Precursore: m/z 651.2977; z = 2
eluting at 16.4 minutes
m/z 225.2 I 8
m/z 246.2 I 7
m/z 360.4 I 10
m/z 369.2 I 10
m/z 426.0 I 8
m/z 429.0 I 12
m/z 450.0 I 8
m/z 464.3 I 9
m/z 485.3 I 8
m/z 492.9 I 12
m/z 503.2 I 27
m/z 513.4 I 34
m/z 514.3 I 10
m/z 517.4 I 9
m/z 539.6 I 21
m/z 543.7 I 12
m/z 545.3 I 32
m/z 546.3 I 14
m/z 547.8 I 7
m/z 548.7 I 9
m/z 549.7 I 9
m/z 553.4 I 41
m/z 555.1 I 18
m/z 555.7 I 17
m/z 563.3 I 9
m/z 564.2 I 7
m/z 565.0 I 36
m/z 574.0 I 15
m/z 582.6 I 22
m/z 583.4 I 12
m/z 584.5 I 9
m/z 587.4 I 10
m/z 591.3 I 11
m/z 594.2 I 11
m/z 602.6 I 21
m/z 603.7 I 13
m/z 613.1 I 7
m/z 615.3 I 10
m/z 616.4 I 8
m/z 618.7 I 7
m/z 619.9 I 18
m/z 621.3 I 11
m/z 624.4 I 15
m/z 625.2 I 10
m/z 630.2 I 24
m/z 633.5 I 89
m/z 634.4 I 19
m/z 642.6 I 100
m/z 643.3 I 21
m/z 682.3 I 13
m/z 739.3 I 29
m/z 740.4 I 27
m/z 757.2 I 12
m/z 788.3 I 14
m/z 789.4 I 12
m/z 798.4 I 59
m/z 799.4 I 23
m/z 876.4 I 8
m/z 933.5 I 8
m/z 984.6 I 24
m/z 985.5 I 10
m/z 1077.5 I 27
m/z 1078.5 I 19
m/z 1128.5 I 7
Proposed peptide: HSGSGHGHGQGQR
Confidence: almost certain, 99%
PTMs: none
Chemical formula: C50H76N24O18
Precursor error: +3.0 ppm
Matched intensity: 27%
Bonds covered: 7 of 12
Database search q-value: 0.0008
Source protein: Filaggrin family member 2 (Flg2, A0AAA9WWH7)
Protein's organism: Mus musculus
Measured neutral mass: 1300.581 Da
Order taken from the database: H1-S2, G3-S4, G9-Q10, G11-R13
Peak annotations: 360.4 -> y3, 545.3 -> y5, 682.3 -> y6, 876.4 -> y8, 933.5 -> y9, 1077.5 -> y11, 225.2 -> b2, 369.2 -> b4, 426.0 -> b5, 563.3 -> b6, 757.2 -> b8, 739.3 -> y7 or b8-H2O, 642.6 -> p-H2O²⁺, 546.3 -> y5 isotope, 1078.5 -> y11 isotope

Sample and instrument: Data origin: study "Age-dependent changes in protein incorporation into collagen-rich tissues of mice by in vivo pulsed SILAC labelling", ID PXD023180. The sample material stems from Mus musculus. Experimental condition: treatment: pulsed SILAC heavy lysine diet. Digestion was done with trypsin. Fragmentation mode: CID. Low-resolution MS/MS; allow 0.5 m/z on fragment masses.